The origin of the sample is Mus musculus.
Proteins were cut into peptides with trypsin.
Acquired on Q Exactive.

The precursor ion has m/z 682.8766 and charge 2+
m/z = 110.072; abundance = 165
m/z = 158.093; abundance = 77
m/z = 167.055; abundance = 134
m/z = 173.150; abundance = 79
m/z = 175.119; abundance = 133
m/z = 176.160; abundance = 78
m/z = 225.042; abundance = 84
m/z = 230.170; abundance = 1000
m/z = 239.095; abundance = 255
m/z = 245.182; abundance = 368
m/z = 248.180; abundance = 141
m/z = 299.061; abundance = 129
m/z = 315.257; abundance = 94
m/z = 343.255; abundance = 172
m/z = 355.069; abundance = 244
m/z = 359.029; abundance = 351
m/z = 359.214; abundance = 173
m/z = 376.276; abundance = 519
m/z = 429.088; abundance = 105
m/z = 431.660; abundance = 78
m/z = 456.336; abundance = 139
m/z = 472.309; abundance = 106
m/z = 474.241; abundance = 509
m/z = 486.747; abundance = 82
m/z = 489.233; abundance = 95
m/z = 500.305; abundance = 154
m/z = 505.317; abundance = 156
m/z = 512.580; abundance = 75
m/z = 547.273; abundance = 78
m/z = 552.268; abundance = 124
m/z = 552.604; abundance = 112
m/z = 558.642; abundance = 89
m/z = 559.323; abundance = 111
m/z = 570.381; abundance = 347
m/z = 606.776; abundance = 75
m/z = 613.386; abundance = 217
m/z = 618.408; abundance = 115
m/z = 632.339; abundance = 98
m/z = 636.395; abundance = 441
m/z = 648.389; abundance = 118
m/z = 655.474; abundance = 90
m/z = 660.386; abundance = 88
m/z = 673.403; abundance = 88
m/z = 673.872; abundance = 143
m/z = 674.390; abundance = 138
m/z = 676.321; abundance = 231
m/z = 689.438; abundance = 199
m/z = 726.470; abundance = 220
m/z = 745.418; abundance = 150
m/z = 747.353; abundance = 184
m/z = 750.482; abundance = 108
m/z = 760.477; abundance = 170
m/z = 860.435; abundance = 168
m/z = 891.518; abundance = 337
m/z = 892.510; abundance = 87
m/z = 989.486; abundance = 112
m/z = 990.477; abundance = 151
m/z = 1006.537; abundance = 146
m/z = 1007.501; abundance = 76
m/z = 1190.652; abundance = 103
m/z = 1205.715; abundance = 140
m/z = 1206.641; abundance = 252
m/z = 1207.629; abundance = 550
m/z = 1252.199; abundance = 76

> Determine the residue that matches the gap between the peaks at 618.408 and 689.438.
The gap equals 71.030 and corresponds to alanine (A), which has a residue mass of 71.037.

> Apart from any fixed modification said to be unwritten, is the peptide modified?
Yes, the following: a TMT 6/10/11-plex tag on the N-terminus and a TMT 6/10/11-plex tag on K8.

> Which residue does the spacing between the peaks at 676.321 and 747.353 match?
Observed 71.032, residue mass 71.037, matched to alanine (A).

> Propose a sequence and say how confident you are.
[+229.1629]-EDMAALEK[+229.1629]
Conf.: confident

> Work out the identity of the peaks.
376.28 y1 +K[+229.1629], 505.32 y2 +E, 618.41 y3 +L, 689.44 y4 +A, 760.48 y5 +A, 891.52 y6 +M, 1006.54 y7 +D, 359.21 b1 +[+229.1629]-E, 474.24 b2 +D, 676.32 b4 +MA, 747.35 b5 +A, 860.44 b6 +L, 989.49 b7 +E, 673.87 precursor-H2O²⁺, 230.17 intact tag